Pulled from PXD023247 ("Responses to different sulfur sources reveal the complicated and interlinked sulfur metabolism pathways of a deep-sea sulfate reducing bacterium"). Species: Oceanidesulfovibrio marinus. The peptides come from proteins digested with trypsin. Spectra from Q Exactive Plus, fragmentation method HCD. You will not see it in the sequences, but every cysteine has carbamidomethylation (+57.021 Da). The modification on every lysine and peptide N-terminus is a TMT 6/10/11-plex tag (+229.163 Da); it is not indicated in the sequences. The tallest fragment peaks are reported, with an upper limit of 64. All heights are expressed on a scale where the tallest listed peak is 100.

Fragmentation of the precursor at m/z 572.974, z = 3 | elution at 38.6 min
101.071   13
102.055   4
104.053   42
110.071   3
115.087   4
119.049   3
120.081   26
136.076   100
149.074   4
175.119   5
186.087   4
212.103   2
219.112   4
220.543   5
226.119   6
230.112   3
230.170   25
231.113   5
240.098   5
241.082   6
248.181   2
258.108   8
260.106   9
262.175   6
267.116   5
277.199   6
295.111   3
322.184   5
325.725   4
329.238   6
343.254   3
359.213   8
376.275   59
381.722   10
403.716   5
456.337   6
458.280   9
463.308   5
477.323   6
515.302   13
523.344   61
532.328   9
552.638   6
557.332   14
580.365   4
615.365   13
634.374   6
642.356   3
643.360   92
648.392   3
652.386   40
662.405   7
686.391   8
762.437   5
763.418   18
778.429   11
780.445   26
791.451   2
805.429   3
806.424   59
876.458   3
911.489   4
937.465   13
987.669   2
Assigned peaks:
  376.28 y1 +K
  523.34 y2 +F
  262.18 y2++
  652.39 y3 +E
  780.45 y4 +Q
  911.49 y5 +M
  359.21 b1 +E
  458.28 b2 +V
  515.30 b3 +G
  643.36 b4 +Q
  806.42 b5 +Y
  937.47 b6 +M
  634.37 y3-H2O
  762.44 y4-H2O
  763.42 y4-NH3
  381.72 y4-H2O++
  615.37 a4
  778.43 a5
  186.09 int GQ
  230.11 int QE-CO
  240.10 int QE-H2O
  258.11 int QE
  260.11 int MQ
  267.12 int YM-CO
  295.11 int YM
  101.07 Imm-Q
  102.06 Imm-E
  104.05 Imm-M
  120.08 Imm-F
  136.08 Imm-Y
  230.17 tag ion
First choice: EVGQYMQEFK
Confidence: 99%
Modifications: only the fixed ones
Chemical formula: C72[13C]8H123N15[15N]2O22S
Explained intensity: 82%
Bonds covered: 9 of 9
Protein: UDP-glucose 6-dehydrogenase (DQK91_06730, A0A6P1ZMD2)
Location: 105-114
Organism: Oceanidesulfovibrio marinus
Observed mass: 1715.900 Da
Residues the ladder does not order: none